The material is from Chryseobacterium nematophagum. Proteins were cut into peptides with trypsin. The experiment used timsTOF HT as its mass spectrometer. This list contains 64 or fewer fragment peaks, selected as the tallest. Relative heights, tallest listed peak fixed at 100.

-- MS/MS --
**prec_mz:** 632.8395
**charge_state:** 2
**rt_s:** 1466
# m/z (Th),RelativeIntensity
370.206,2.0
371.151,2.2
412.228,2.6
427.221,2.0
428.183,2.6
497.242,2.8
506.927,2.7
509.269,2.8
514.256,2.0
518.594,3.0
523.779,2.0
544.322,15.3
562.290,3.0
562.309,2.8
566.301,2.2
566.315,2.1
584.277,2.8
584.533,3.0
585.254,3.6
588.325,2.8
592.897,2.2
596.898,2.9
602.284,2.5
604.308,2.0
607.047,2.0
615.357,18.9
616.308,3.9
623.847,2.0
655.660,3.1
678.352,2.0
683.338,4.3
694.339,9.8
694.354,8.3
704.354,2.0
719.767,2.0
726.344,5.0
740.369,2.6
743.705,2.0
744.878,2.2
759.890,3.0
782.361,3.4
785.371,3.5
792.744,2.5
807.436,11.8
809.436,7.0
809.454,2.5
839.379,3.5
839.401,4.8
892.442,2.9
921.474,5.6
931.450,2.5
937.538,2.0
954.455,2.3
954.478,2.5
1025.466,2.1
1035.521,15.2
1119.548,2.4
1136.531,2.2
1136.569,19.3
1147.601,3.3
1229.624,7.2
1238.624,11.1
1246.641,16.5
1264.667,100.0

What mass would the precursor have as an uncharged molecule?
1263.664 Da, where the mass equals 2 times (m/z − 1.00728).

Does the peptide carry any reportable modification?
The answer is no.

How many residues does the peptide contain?
Residue count: 10.

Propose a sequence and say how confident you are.
KTNNLELNYR
Confidence in the match: 0.99

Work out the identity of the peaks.
683.338: b6-17; 694.354: y5; 807.436: y6; 921.474: y7; 1035.521: y8; 1119.548: y9-17; 1136.569: y9; 1264.667: parent

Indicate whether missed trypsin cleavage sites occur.
It contains 1, located after K1.